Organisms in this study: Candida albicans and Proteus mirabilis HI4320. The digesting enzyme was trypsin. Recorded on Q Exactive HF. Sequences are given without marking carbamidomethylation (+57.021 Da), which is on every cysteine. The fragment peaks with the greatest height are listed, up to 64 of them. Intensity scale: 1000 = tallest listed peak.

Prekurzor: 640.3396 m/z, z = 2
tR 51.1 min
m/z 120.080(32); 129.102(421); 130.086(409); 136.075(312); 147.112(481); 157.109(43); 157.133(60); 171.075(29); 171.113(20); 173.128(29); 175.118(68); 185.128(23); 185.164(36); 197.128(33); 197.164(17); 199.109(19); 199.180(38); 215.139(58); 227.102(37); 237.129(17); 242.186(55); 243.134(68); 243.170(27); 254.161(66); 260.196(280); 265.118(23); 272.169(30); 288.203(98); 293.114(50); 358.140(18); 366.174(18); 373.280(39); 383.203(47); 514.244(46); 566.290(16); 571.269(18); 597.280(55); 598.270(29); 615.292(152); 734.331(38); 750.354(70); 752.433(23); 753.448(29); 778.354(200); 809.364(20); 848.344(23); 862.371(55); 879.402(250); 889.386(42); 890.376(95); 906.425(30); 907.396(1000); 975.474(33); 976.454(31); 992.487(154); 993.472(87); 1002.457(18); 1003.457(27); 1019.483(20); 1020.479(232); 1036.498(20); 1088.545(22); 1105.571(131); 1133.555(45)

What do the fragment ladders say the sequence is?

Precursor m/z = 640.3396, charge = 2+, neutral mass = 1278.665 Da.

y ladder, starting at 19.018 for water plus a proton, read from the C-terminus:
y1 147.112: +128.094 = K
y2 260.196: +113.084 = L/I
y3 373.280: +113.084 = L/I
Last y ion to MH+: 906.39 = an unresolved gap

b ladder (N-terminus first), start = proton (1.007):
b2 254.161: +253.154 = tentatively P + R, order unknown
b3 383.203: +129.042 = E
b4 514.244: +131.041 = M
b5 615.292: +101.048 = T
b6 778.354: +163.062 = Y
b7 907.396: +129.042 = E
b8 1020.479: +113.083 = L/I
b9 1133.555: +113.076 = L/I
Final b -> MH+ less water: 128.11 = K

The steps fix [gap 253.154]EMTYELLK, where a mass stands for residues that they leave open. Any L could be I.

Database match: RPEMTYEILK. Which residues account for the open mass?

253.154 Da is RP, whose residues add up to 253.154.
Whole peptide: calculated 1278.664 Da, measured 1278.665.

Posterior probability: 0.99
Matched peaks: 907.396 -> b7, 147.112 -> y1, 129.102 -> y1-H2O, 130.086 -> y1-NH3, 136.075 -> imm(Y), 260.196 -> y2, 879.402 -> a7, 1020.479 -> b8, 778.354 -> b6, 992.487 -> a8, 615.292 -> b5, 1105.571 -> a9, 890.376 -> b7-NH3, 750.354 -> a6, 243.134 -> internal EI, 254.161 -> b2, 215.139 -> internal EI-CO, 242.186 -> y2-H2O, 597.280 -> b5-H2O, 293.114 -> internal YE, 383.203 -> b3, 514.244 -> b4, 1133.555 -> b9, 889.386 -> b7-H2O, 373.280 -> y3, 227.102 -> internal PE, 598.270 -> b5-NH3, 1003.457 -> b8-NH3, 243.170 -> y2-NH3, 265.118 -> internal TY, 199.109 -> internal PE-CO, 366.174 -> b3-NH3, 358.140 -> internal PEM